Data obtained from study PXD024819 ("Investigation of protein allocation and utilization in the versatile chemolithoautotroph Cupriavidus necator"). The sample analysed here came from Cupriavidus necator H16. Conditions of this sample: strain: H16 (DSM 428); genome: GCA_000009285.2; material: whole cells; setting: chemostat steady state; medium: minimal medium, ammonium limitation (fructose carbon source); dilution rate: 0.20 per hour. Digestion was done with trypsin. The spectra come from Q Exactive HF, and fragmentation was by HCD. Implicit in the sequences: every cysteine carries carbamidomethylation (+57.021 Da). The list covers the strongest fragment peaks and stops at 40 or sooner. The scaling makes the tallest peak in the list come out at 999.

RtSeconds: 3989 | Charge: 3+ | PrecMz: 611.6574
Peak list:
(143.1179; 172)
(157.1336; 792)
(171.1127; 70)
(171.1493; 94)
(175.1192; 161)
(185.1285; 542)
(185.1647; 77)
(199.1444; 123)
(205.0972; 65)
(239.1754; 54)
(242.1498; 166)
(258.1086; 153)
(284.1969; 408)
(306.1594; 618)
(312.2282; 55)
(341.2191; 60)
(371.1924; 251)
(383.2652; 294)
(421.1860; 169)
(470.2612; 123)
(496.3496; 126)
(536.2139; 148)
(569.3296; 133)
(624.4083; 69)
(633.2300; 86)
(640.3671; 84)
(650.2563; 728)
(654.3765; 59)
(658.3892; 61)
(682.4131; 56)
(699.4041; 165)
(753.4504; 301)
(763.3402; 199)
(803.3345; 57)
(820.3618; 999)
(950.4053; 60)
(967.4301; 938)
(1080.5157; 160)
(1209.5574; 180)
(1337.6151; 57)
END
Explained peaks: 143.1179: int GI-CO | 157.1336: a2 | 171.1127: int GI | 171.1493: int VV-CO | 175.1192: y1 | 185.1285: b2 | 199.1444: int VV | 205.0972: int FG | 242.1498: int IQ | 258.1086: int QE | 284.1969: b3 | 306.1594: y2 | 312.2282: int IVV | 341.2191: int VIQ | 371.1924: int IQE | 383.2652: b4 | 421.1860: y3 | 470.2612: int VIQE | 496.3496: b5 | 536.2139: y4 | 624.4083: b6 | 633.2300: y5-NH3 | 650.2563: y5 | 753.4504: b7 | 763.3402: y6 | 803.3345: y7-NH3 | 820.3618: y7 | 950.4053: y8-NH3 | 967.4301: y8 | 1080.5157: y9 | 1209.5574: y10 | 1337.6151: y11
Peptide call: AIVVIQEIFGINDDMR
Confidence: high
Not ruled out: nothing close
PTMs: none; Calculated mass: 1831.9502 Da; Error: +0.1 ppm; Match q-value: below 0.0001; Source protein: Dienelactone hydrolase family protein (H16_A2215, Q0K9K9); Taxon: Cupriavidus necator; Observed mass: 1831.950 Da